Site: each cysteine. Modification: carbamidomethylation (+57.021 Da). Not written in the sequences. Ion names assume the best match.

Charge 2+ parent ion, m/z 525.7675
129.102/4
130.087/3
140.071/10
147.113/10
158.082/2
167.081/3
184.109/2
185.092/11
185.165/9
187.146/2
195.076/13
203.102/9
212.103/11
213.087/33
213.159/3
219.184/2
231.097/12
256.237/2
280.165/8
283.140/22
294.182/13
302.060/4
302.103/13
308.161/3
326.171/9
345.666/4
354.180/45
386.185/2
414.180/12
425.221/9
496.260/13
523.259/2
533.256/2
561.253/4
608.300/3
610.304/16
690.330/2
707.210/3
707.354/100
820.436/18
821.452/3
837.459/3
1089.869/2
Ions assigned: {"y1-H2O": 129.102, "y1-NH3": 130.087, "y1": 147.113, "int. PN-CO": 184.109, "a2": 203.102, "int. PN": 212.103, "b2-H2O": 213.087, "b2": 231.097, "int. PNA": 283.140, "y2": 294.182, "b3-H2O": 326.171, "y6-NH3^2": 345.666, "y6^2": 354.180, "int. PNAM": 414.180, "y3": 425.221, "y4": 496.260, "b6-H2O": 608.300, "y5": 610.304, "y6-NH3": 690.330, "y6": 707.354, "y7": 820.436}
ID: ETLPNAMFK
ID confidence: 99%
Close rivals: -
PTMs: none | Chemical formula: C47H75N11O14S | Error: -1.1 ppm | Bonds covered: 7 of 8 | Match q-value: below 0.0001

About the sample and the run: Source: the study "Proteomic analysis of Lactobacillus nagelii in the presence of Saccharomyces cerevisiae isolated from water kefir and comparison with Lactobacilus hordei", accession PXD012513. Sample conditions: organism: Liquorilactobacillus hordei; strain: TMW 1.1822; material: whole culture cells; treatment: none (single culture); time: 10 hour; medium: water kefir medium. Proteolysis was carried out with trypsin. The spectra come from Q Exactive HF, and fragmentation was by HCD.